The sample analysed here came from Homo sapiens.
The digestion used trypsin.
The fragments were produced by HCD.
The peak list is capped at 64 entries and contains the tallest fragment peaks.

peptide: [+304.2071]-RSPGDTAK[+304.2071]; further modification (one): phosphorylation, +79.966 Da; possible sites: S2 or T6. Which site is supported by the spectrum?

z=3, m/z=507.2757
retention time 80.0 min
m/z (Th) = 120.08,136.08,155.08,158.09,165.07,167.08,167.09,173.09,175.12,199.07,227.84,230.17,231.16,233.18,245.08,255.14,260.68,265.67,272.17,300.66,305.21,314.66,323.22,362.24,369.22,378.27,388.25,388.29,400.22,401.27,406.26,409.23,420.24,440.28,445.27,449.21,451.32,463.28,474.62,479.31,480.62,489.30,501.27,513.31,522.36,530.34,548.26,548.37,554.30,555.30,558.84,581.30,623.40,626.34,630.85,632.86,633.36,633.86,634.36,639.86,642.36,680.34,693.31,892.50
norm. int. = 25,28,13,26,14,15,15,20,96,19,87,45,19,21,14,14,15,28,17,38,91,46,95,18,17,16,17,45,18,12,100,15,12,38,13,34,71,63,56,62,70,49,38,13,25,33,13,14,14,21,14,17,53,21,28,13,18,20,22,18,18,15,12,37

S2 carries the modification: [+304.2071]-RS[+79.9663]PGDTAK[+304.2071]. A modification at S2 accounts for b2^2 at 314.66, y3 at 623.40 and y6 at 892.50, whereas one at T6 does not.

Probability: 0.98
Annotated peaks: b1^2 231.16 | b2-98^2 265.67 | intact tag 305.21 | b2^2 314.66 | b5-98^2 400.22 | b5^2 449.21 | y1 451.32 | prec-98^3 474.62 | prec-18^3 501.27 | y2 522.36 | b2-98 530.34 | y3 623.40 | y6 892.50